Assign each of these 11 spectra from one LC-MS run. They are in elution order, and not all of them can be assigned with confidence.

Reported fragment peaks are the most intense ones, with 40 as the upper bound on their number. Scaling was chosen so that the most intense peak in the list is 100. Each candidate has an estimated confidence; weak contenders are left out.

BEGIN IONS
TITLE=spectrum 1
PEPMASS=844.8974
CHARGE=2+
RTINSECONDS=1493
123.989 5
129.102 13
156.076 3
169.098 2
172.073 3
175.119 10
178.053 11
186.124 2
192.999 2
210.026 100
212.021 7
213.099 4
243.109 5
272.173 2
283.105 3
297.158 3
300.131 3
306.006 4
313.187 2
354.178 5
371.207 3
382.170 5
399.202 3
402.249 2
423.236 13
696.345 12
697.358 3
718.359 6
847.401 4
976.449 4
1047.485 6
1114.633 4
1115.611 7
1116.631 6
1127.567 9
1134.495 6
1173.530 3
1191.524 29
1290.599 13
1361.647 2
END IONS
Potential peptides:
1. GVNGAVGSAEEGSGS[Formyl]INR [low, 45%]
2. GVNGAVGSAEEGS[Formyl]GSINR [low, 45%]
These differ only in where the modification sits.
Organism: Candidatus Methylomirabilis
Peak assignments for the first candidate:
  1191.524 y_12
  1290.599 y_13
  129.102 a_2
  696.345 b_9-17
  175.119 y_1
  1047.485 y_10
  718.359 y_7
  1134.495 y_11
  382.170 b_5-17
  243.109 int. NGA
  847.401 y_8
  976.449 y_9
  371.207 a_5
  399.202 b_5
  1173.530 y_12-18
  1361.647 y_14
  402.249 y_3

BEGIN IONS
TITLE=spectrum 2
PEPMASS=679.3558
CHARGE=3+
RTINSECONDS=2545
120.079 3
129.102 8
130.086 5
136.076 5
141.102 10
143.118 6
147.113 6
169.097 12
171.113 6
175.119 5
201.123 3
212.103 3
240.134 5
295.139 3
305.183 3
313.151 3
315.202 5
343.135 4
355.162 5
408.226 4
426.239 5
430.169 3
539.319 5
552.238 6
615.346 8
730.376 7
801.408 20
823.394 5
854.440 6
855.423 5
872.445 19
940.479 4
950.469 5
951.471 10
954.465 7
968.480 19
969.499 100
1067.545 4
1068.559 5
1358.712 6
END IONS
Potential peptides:
1. LPNTLSGGGGNVPAADNT[Dehydrated]LGTK [very low, 30%]
Peak assignments:
  969.499 y_10
  801.408 y_8
  968.480 b_11
  872.445 y_9
  169.097 int. PA
  141.102 int. PA-28
  951.471 b_11-17
  129.102 y_1-18
  615.346 y_6
  730.376 y_7
  854.440 b_10
  143.118 int. LG-28
  147.113 y_1
  552.238 int. PAADNT[Dehydrated]
  171.113 int. LG
  355.162 int. PAAD
  855.423 y_9-17
  950.469 b_11-18
  1068.559 y_11
  240.134 int. PAA
  539.319 b_5
  426.239 b_4
  130.086 y_1-17
  1067.545 b_12
  408.226 b_4-18
  201.123 y_4-17^2
  295.139 int. PNT-18
  305.183 y_3
  313.151 int. PNT
  212.103 int. PN

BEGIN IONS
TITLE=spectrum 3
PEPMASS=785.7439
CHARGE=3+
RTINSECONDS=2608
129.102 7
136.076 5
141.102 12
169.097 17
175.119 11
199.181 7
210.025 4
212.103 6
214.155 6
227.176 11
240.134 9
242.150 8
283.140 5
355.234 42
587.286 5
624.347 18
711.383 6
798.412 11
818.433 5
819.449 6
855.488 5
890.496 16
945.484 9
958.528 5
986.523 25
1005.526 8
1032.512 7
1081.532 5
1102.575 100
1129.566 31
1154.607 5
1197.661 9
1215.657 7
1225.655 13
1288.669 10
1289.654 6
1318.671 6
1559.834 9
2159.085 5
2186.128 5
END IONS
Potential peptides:
1. LPNTLSGGGGNVPAAD[Dehydrated]NTLGTKYR [very low, 15%]
2. LPNTLSGGGGNVPAADNT[Dehydrated]LGTKYR [very low, 15%]
These differ only in where the modification sits.
Peak assignments for the first candidate:
  1102.575 y_10-18
  624.347 y_5
  175.119 y_1
  1288.669 y_12
  240.134 int. PAA
  1032.512 y_9-17
  1289.654 b_15-17
  136.076 Y immonium

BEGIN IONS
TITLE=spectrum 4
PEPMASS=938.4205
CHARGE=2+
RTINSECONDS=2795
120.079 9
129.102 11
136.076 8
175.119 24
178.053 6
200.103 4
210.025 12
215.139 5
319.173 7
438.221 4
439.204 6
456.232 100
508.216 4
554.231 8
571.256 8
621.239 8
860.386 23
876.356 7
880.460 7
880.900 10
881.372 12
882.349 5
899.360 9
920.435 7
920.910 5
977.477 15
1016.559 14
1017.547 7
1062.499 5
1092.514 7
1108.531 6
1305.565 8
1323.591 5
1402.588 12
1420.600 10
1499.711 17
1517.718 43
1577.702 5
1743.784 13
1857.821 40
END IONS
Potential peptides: no reliable match

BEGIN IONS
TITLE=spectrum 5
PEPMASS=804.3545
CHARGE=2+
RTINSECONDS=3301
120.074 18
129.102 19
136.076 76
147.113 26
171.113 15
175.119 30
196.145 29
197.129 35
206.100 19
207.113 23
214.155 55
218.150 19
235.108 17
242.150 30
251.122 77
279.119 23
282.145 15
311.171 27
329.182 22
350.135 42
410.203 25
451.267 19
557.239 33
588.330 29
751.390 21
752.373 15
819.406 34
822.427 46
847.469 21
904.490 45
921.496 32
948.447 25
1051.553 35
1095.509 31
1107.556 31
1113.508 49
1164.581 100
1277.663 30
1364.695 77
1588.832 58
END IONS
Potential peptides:
1. MFTDPTYEEAFQ[Deamidated]K [low, 50%]
Peak assignments:
  251.122 a_2
  136.076 Y immonium
  1113.508 y_9
  1095.509 y_9-18
  147.113 y_1
  279.119 b_2
  129.102 y_1-18

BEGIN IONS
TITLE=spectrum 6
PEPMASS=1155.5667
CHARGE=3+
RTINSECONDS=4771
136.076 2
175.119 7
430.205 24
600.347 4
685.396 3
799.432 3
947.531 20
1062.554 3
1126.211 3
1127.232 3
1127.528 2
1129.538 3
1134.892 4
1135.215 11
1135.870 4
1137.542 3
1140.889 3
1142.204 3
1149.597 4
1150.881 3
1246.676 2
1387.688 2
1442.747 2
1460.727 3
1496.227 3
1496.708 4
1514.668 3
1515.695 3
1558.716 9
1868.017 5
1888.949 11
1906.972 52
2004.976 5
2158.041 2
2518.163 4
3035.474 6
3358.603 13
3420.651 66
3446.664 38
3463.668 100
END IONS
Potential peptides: unknown

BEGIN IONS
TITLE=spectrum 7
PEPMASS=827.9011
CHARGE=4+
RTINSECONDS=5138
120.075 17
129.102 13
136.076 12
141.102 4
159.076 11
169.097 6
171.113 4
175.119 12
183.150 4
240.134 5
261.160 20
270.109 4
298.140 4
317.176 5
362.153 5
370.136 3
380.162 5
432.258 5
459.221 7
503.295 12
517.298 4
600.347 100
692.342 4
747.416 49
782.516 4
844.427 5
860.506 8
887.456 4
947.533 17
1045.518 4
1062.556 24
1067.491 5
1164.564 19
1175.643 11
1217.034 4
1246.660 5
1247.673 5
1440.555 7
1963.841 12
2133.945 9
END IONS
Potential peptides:
1. SADGGVSATTTANPGDPLQANVAIDSLFPAASVR + a calcium ion in place of two protons (+37.947 Da) (site open) [low, 40%]
Peak assignments:
  600.347 y_6
  747.416 y_7
  1062.556 y_10
  261.160 int. LF
  947.533 y_9
  503.295 y_5
  1963.841 b_21
  175.119 y_1
  1175.643 y_11
  159.076 b_2
  2133.945 b_23
  860.506 y_8
  1440.555 b_16
  169.097 int. PA
  432.258 y_4
  240.134 int. PAA
  141.102 int. PA-28
  171.113 int. VA
  370.136 b_5-18

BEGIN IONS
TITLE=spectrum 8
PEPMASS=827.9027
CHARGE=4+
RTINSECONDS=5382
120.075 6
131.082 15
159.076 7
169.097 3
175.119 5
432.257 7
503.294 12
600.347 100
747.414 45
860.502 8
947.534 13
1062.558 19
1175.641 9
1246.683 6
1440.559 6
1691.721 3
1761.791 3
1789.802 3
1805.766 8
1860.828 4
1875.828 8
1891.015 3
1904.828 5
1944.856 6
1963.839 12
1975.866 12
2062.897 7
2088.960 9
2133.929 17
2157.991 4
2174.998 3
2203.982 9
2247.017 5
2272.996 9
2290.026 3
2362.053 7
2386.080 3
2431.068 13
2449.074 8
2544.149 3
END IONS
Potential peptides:
1. SADGGVSATTTANPGDPLQANVAIDSLFPAASVR, carrying a potassium ion in place of a proton (+37.956 Da) at an undetermined site [low, 40%]
Peak assignments:
  600.347 y_6
  747.414 y_7
  1062.558 y_10
  2133.929 b_23
  131.082 a_2
  947.534 y_9
  2431.068 b_26-18
  1963.839 b_21
  503.294 y_5
  1175.641 y_11
  2449.074 b_26
  860.502 y_8
  159.076 b_2
  2362.053 b_25
  432.257 y_4
  2062.897 b_22
  1246.683 y_12
  1440.559 b_16
  2247.017 b_24
  175.119 y_1
  2544.149 b_27-18
  169.097 int. PA

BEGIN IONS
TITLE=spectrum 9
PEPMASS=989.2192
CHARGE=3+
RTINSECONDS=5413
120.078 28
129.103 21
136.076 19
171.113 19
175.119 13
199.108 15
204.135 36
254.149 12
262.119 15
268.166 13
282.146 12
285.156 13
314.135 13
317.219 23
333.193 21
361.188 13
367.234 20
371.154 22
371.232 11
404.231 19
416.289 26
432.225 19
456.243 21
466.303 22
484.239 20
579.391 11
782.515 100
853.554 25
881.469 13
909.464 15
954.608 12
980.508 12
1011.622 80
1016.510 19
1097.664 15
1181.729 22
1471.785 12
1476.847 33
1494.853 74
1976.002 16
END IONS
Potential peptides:
1. FGGVAPTTS[Formyl]VALGTALPTDGIGTAPGLVVIGK [very low, 15%]
2. FGGVAPTT[Formyl]SVALGTALPTDGIGTAPGLVVIGK [very low, 10%]
3. FGGVAPT[Formyl]TSVALGTALPTDGIGTAPGLVVIGK [very low, 10%]
These differ only in where the modification sits.
Peak assignments for the first candidate:
  782.515 y_8
  1011.622 y_11
  1494.853 y_16
  204.135 y_2
  1476.847 y_16-18
  416.289 y_4
  853.554 y_9
  317.219 y_3
  466.303 int. PGLVV
  371.154 int. PTDG
  1181.729 y_13
  333.193 a_4
  129.103 y_1-18
  367.234 int. PGLV
  484.239 int. PTDGI
  1016.510 b_11
  432.225 b_5
  404.231 a_5
  171.113 int. VA
  199.108 int. PT
  262.119 b_3
  285.156 int. GGVA
  361.188 b_4
  314.135 int. PTD
  268.166 int. VAP
  1471.785 b_16
  954.608 y_10
  579.391 int. PGLVVI

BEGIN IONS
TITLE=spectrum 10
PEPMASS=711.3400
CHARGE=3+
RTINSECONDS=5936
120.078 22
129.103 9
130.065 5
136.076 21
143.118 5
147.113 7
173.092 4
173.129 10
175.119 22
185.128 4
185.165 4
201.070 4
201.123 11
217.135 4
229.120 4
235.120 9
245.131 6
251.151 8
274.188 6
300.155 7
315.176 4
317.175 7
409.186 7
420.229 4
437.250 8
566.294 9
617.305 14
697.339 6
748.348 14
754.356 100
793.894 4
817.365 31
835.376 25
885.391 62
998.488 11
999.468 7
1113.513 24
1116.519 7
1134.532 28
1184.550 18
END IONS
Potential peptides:
1. HPS[Formyl]GPLMSIADLMGMEYVR [medium, 75%]
2. [Formyl]-HPSGPLMSIADLMGMEYVR [very low, 5%]
These differ only in where the modification sits.
Organism: Candidatus Methylomirabilis
Peak assignments for the first candidate:
  754.356 y_6
  885.391 y_7
  817.365 b_8-18
  1134.532 b_11
  835.376 b_8
  1113.513 y_9
  175.119 y_1
  136.076 Y immonium
  1184.550 y_10
  617.305 b_6
  748.348 b_7
  998.488 y_8
  201.123 int. SI
  173.129 int. SI-28
  235.120 b_2
  566.294 y_4
  437.250 y_3
  409.186 b_8-18^2
  300.155 b_6-18^2
  1116.519 b_11-18
  274.188 y_2
  697.339 y_5
  245.131 int. LM
  217.135 int. LM-28
  185.128 int. IA
  420.229 y_3-17
  229.120 int. DL

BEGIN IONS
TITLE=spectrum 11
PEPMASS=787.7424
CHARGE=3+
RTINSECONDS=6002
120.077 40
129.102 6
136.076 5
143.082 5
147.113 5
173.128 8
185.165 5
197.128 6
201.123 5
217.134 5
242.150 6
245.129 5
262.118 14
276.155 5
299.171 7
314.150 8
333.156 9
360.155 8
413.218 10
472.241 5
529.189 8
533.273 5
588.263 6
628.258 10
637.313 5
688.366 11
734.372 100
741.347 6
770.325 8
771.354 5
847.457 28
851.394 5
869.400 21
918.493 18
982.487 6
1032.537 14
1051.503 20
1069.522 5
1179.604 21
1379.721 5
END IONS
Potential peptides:
1. AAVGPDSGDVISIFNALPFS[Formyl]VEK [fairly high, 85%]
Precursor mass error: +6.5 ppm
Matched intensity: 75%
Bond coverage: 15 of 22
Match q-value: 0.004
Organism: Candidatus Methylomirabilis
Peak assignments:
  734.372 y_6
  847.457 y_7
  869.400 b_10
  1179.604 y_10
  1051.503 b_12-18
  918.493 y_8
  262.118 int. FN
  1032.537 y_9
  333.156 int. FNA
  360.155 int. PFS[Formyl]
  770.325 b_9
  173.128 int. IS-28
  299.171 b_4
  588.263 int. PFS[Formyl]VE
  242.150 b_3
  129.102 y_1-18
  982.487 b_11
  637.313 y_5
  143.082 b_2
  472.241 y_4-18
  147.113 y_1
  201.123 int. IS
  1379.721 y_12
  276.155 y_2
  217.134 int. PF-28
  1069.522 b_12
  245.129 int. PF
  851.394 b_10-18

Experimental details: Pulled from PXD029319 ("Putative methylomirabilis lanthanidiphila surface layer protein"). Sample organism: Candidatus Methylomirabilis lanthanidiphila. Sample conditions: material: enriched S-layer patches from bioreactor enrichment culture; medium: nitrite mineral medium with methane; extract: S-layer enrichment (SDS boiling, ultracentrifugation). Cleaved with trypsin. The instrument in this experiment was Q Exactive.